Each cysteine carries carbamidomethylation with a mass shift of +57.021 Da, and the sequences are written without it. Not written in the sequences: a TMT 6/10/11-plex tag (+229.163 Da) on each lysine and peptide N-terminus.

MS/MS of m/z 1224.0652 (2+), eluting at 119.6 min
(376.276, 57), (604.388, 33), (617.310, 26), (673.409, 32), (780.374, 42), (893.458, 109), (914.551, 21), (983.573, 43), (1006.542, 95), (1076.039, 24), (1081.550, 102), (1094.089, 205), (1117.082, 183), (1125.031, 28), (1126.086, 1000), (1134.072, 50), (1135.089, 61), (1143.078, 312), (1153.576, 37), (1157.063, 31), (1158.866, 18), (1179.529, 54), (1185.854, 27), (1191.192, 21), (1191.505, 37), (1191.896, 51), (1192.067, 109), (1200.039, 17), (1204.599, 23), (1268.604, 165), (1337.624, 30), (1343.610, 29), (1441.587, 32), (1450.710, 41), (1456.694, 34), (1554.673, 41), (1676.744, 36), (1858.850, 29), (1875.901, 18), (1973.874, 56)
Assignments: 1268.604 b9, 893.458 b6, 1192.067 p-CH4SO(2+), 1081.550 y7-H3PO4, 1006.542 b7, 376.276 y1, 1973.874 b15-H3PO4, 1179.529 y7, 780.374 b5, 1554.673 y10, 1450.710 b11-H3PO4, 1153.576 b8, 1676.744 b12, 1456.694 y10-H3PO4, 604.388 y3, 673.409 y4-H3PO4, 1441.587 y9, 1337.624 b10-H3PO4, 1858.850 b14-H3PO4, 1343.610 y9-H3PO4, 617.310 b4, 1204.599 b9-CH4SO, 914.551 y6-H3PO4
Top candidate: SGNEYIIM[Oxidation]DS[Phospho]IQS[Phospho]LDK
Estimated confidence: 99%
Other candidates: nothing close
Mods: oxidation on M8, phosphorylation on S10 and phosphorylation on S13
Molecular formula: C93[13C]8H167N21[15N]2O40P2S
Mass error: +0.5 ppm
Share of listed intensity explained: 37%
Protein's organism: Plasmodium falciparum
Precursor neutral mass: 2446.116 Da
Order not fixed by the main ion series: S1-E4, S10-Q12, L14-D15

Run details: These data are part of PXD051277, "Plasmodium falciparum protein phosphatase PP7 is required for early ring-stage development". In terms of species, the sample is from Plasmodium falciparum 3D7. The study examines the role of the calcium-dependent phosphatase PP7 in asexual blood-stage Plasmodium falciparum using a rapamycin-inducible DiCre gene disruption line. Schizonts from vehicle (DMSO) and rapamycin-treated PP7-HA:loxP parasites (five replicates each) were pooled into one TMT10plex set for phosphoproteomics, so each run mixes both conditions. Experimental condition: strain: 3D7 DiCre PP7-HA:loxP; material: schizonts (saponin-lysed parasite pellet); medium: RPMI 1640 with Albumax II in human erythrocytes; extract: SMOAC phosphopeptide enrichment, basic reversed-phase fractionation; tmt channels: vehicle (DMSO) vs rapamycin-induced PP7 disruption, 5 each; fraction: fraction 4. Proteins were proteolysed with trypsin. Instrument: Orbitrap Eclipse, CID.